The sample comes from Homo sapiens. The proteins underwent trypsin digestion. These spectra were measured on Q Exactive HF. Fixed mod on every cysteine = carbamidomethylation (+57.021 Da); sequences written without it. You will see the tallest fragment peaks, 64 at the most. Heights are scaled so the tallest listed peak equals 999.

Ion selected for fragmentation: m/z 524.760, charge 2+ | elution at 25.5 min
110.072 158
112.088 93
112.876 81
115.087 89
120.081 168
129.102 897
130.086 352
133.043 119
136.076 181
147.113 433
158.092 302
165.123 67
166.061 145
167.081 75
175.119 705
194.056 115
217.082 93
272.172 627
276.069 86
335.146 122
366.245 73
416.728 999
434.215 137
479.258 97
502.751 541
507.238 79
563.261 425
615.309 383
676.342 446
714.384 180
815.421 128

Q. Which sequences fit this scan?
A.
#1 TDRLEVCR (prob. 90%)

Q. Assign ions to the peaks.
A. 416.728 (y(6) 2+); 175.119 (y(1)); 676.342 (y(5)); 563.261 (y(4)); 615.309 (b(5)); 158.092 (y(1)-NH3); 714.384 (b(6)); 434.215 (y(3)); 815.421 (y(6)-NH3); 335.146 (y(2)); 133.043 (imm C(cam)); 112.088 (imm R-NH3); 217.082 (b(2))